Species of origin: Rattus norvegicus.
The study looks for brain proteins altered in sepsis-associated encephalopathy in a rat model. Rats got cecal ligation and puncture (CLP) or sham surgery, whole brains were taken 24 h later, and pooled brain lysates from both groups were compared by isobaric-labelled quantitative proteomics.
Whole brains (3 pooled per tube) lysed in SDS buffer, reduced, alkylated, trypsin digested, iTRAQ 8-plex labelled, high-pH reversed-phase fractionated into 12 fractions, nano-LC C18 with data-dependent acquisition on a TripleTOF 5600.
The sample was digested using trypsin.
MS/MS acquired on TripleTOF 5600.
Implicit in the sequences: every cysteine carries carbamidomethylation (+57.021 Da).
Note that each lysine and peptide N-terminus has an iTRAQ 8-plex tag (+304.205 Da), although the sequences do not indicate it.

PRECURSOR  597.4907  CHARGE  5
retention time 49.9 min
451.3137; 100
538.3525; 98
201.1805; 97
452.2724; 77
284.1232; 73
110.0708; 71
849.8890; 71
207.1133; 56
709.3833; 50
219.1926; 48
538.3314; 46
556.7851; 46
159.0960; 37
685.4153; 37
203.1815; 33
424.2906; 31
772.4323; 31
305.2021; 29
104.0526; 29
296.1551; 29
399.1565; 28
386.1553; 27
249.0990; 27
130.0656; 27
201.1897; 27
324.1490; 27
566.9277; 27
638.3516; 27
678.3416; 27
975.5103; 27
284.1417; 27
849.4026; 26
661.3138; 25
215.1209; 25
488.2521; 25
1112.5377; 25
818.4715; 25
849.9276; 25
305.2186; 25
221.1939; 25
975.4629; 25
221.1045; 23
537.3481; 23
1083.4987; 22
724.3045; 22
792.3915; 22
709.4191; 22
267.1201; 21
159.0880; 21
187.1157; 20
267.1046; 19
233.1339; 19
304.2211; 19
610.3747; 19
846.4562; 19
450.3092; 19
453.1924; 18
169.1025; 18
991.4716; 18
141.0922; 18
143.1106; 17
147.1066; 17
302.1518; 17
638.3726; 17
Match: FWAHEHWGLDDPADVMSFSK (firm, 99%)
Modified residues: only the fixed ones | Elemental formula: C124[13C]14H195N33[15N]2O37S | Precursor error: -13.8 ppm | Intensity explained: 45% | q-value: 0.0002 | Order not shown by the fragments: W7-G8, L9-D10, P12-D14, V15-S17
Ion assignments: {"immonium M": 104.0526, "immonium H": 110.0708, "internal-DPA": 284.1232, "a1": 424.2906, "y1": 451.3137, "b1": 452.2724, "b5^2+": 488.2521, "y2": 538.3525, "b6^2+": 556.7851, "b11^3+": 566.9277, "a2": 610.3747, "b2": 638.3516, "b14^3+": 661.3138, "b8^2+": 678.3416, "y3": 685.4153, "b3": 709.3833, "b10^2+": 792.3915, "b4": 846.4562, "b11^2+": 849.8890, "b5": 975.5103, "b14^2+": 991.4716, "b6": 1112.5377}